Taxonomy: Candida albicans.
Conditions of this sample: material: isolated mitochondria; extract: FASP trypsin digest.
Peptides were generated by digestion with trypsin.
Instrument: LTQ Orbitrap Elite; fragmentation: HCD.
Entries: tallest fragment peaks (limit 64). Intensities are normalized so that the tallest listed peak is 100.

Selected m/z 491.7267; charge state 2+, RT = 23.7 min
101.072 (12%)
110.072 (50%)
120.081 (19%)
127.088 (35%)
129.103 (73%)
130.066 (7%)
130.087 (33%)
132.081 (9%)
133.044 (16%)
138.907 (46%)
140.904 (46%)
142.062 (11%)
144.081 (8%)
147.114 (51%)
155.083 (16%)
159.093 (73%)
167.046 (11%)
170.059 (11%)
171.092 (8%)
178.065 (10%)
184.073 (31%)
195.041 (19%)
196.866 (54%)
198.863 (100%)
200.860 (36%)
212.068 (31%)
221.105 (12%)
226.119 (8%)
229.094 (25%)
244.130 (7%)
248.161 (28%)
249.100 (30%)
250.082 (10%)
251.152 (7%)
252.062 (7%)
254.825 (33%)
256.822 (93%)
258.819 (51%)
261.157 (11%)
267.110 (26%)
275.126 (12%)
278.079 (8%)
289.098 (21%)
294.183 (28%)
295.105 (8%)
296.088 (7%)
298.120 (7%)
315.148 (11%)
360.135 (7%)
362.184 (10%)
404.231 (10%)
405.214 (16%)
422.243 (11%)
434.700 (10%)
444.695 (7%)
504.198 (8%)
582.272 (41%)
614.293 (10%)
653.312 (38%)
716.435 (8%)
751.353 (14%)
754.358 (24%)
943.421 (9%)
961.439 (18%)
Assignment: NNTAC(cam)QFK
Est. probability: 99%
Other contenders: nothing close
Modifications: carbamidomethylation on C5
Theoretical neutral mass: 981.4338 Da
Error: +5.1 ppm
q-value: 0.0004
Protein's organism: Candida albicans
Stretches of unproven order: none
Interpreted peaks:
* 101.072 = Q immonium
* 120.081 = F immonium
* 129.103 = y1-H2O
* 130.087 = y1-NH3
* 133.044 = C(cam) immonium
* 147.114 = y1
* 212.068 = b2-NH3
* 229.094 = b2
* 294.183 = y2
* 360.135 = internal AC(cam)Q
* 404.231 = y3-H2O
* 405.214 = y3-NH3
* 422.243 = y3
* 582.272 = y4
* 653.312 = y5
* 754.358 = y6